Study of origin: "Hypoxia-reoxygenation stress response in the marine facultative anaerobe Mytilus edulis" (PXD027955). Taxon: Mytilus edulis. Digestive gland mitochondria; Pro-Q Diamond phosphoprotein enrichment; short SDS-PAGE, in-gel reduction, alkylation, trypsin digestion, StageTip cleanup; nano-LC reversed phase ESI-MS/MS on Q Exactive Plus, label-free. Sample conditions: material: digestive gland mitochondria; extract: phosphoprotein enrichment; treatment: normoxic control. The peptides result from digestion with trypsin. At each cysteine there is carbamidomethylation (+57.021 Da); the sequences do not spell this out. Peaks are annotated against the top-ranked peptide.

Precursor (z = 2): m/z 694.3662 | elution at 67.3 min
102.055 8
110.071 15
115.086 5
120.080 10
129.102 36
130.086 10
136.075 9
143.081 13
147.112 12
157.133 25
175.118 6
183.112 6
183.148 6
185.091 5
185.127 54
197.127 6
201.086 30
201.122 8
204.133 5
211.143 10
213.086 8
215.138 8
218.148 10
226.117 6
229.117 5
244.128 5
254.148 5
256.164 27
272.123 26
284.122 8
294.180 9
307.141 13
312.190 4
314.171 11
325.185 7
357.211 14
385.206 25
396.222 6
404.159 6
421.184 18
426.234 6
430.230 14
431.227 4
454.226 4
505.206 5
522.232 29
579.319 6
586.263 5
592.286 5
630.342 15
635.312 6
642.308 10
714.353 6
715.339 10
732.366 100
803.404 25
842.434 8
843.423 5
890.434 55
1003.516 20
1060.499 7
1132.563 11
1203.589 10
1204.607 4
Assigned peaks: 102.06 imm. E, 115.09 AA-CO internal, 129.10 y1-H2O, 130.09 y1-NH3, 143.08 AA internal, 147.11 y1, 157.13 a2, 183.11 IS-H2O internal, 183.15 PL-CO internal, 185.13 b2, 197.13 LT-H2O internal, 201.09 AE internal, 201.12 IS internal, 211.14 PL internal, 215.14 LT internal, 256.16 b3, 272.12 AAE internal, 294.18 PLT-H2O internal, 307.14 y2, 312.19 PLT internal, 314.17 AEI internal, 357.21 a4, 385.21 b4, 404.16 y3-NH3, 421.18 y3, 426.23 PLTN internal, 505.21 y4-NH3, 522.23 y4, 586.26 PLTNC internal, 635.31 y5, 714.35 y6-H2O, 715.34 y6-NH3, 732.37 y6, 803.40 y7, 890.43 y8, 1003.52 y9, 1132.56 y10, 1203.59 y11
Assignment: IAAEISAPLTNCK
Confidence: 0.99
Modifications: only the fixed ones
Theoretical neutral mass: 1386.7177 Da
Intensity explained: 78%
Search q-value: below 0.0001
Stretches of unproven order: I1-A2